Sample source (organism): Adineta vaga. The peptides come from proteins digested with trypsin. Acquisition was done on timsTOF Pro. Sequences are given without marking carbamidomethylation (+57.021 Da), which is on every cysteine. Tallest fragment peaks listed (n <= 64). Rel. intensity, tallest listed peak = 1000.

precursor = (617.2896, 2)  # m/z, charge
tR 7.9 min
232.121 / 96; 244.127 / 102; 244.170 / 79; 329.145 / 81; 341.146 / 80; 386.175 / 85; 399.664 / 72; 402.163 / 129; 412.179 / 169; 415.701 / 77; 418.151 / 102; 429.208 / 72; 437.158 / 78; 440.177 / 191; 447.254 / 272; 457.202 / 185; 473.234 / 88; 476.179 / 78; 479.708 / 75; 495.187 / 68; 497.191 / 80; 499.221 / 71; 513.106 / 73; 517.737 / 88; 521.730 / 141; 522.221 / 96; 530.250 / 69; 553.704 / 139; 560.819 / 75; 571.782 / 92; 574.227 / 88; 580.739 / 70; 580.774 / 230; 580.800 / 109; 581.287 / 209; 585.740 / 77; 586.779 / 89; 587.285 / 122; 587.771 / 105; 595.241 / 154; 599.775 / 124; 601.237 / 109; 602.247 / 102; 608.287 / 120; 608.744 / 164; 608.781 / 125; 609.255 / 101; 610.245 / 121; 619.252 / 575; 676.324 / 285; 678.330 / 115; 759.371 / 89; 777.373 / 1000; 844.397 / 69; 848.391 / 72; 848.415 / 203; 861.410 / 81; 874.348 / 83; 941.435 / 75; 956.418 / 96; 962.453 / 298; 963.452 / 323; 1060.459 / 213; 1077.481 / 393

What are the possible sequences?
GVDNATNDSVNK (near certain)

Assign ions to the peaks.
y7 777.373
y10 1077.481
y9 13C 963.452
y9 962.453
y6 676.324
y4 447.254
y10-NH3 1060.459
y8 848.415
b5-NH3 440.177
b5 457.202
DNAT internal 402.163
parent-NH3++ 608.781
parent-H2O++ 608.287
a3 244.127
y7-H2O 759.371
b9 874.348
VDN internal 329.145
y8-H2O++ 415.701
a5 429.208

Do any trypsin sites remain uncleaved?
Missed sites: 0.

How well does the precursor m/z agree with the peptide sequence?
The mass error is +1.1 ppm, as the calculated m/z is 617.2889.

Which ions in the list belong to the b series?
b5 and b9.

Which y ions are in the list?
y4, y6, y7, y8, y9 and y10.